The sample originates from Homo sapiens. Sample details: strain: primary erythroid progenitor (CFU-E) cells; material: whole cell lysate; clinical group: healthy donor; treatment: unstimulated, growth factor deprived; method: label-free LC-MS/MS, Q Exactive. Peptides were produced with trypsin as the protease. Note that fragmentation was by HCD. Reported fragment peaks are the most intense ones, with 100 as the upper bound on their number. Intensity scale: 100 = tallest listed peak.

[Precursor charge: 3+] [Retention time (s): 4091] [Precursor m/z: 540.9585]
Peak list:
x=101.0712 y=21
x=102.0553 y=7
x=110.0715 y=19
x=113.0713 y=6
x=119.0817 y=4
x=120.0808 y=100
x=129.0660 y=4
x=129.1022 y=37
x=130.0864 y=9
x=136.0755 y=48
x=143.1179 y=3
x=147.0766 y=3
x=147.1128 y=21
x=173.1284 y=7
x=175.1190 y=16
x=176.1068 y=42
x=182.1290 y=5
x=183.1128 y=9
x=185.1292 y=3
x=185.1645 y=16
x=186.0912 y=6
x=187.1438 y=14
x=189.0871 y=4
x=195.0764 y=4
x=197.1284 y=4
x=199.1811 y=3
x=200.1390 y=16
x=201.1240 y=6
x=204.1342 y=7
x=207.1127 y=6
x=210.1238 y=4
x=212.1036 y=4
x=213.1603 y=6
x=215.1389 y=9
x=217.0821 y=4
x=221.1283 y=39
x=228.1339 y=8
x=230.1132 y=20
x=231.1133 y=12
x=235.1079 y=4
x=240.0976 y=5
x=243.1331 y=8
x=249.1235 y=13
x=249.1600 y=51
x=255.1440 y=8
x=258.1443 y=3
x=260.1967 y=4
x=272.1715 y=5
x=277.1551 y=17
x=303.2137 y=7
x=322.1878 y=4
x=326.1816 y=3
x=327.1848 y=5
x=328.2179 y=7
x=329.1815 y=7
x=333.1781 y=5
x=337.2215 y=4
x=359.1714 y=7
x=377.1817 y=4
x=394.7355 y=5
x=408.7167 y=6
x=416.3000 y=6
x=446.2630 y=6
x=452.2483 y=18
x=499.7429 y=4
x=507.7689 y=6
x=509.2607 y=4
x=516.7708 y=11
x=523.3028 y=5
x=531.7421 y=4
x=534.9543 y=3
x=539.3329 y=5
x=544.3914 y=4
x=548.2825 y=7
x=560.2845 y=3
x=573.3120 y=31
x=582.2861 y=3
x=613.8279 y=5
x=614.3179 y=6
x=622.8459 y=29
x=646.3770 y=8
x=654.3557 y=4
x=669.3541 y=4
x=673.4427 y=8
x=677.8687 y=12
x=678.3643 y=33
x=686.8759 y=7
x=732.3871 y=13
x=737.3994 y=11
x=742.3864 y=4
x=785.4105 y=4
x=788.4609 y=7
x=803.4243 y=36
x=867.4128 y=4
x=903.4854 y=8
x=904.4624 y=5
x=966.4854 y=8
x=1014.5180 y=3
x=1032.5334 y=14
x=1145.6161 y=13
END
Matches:
#1 FTQVLEDDEKIRK [0.99]
Modified residues: none
Calculated monoisotopic mass: 1619.8519 Da
Explained intensity: 55%
Organism: Homo sapiens
Residues whose order the peaks leave open: none
Ions assigned:
  147.11 y1
  303.21 y2
  416.30 y3
  544.39 y4
  337.22 y5++
  788.46 y6
  394.74 y6++
  903.49 y7
  452.25 y7++
  1032.53 y8
  516.77 y8++
  1145.62 y9
  573.31 y9++
  622.85 y10++
  686.88 y11++
  737.40 y12++
  249.12 b2
  377.18 b3
  129.10 y1-H2O
  130.09 y1-NH3
  200.14 y3-NH3++
  328.22 y5-H2O++
  1014.52 y8-H2O
  507.77 y8-H2O++
  677.87 y11-H2O++
  678.36 y11-NH3++
  231.11 b2-H2O
  359.17 b3-H2O
  221.13 a2
  534.95 p-H2O+++
  185.16 internal VL-CO
  212.10 internal TQ-H2O
  213.16 internal VL
  215.14 internal LE-CO
  228.13 internal QV
  230.11 internal TQ
  243.13 internal LE
  258.14 internal EK
  329.18 internal TQV
  101.07 Q immonium
  102.06 E immonium
  120.08 F immonium